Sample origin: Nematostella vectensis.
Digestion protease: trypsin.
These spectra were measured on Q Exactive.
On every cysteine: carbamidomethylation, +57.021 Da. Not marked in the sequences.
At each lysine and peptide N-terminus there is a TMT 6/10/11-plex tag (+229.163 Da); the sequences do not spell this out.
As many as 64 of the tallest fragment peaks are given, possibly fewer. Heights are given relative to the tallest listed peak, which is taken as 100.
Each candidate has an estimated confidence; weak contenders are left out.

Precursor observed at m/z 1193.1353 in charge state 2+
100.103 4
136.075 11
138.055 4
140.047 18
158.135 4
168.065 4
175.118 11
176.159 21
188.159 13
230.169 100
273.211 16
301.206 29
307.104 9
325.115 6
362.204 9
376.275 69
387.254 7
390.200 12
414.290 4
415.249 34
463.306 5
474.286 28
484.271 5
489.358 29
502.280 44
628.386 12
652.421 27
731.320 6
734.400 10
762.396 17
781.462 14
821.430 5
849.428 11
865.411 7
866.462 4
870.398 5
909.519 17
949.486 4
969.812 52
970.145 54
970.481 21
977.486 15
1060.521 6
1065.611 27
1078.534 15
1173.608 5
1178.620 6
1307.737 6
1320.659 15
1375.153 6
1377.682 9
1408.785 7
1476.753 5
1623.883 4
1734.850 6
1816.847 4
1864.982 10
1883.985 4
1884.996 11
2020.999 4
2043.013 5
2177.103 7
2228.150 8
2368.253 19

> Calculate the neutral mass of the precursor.
It comes to 2384.256 Da, via (m/z − 1.00728) × 2.

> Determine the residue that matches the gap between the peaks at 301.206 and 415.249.
The peaks are 114.043 apart, matching asparagine (N) with residue mass 114.043.

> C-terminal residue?
K (lysine).

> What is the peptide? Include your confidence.
1. ANSPYSQTLEGVQQ[Deamidated]YLK (firm, 98%)

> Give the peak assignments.
376.28,y1
489.36,y2
652.42,y3
781.46,y4
909.52,y5
1065.61,y7
1307.74,y9
1408.79,y10
1623.88,y12
1883.99,y14
301.21,b1
415.25,b2
502.28,b3
762.40,b5
849.43,b6
977.49,b7
1078.53,b8
1320.66,b10
1377.68,b11
1476.75,b12
484.27,b3-18
1060.52,b8-18
1173.61,b9-18
273.21,a1
387.25,a2
474.29,a3
734.40,a5
821.43,a6
949.49,a7
136.08,imm(Y)
230.17,whole tag

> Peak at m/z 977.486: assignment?
m/z 977.486, ion b7, the first 7 residues (ANSPYSQ), charge 1+.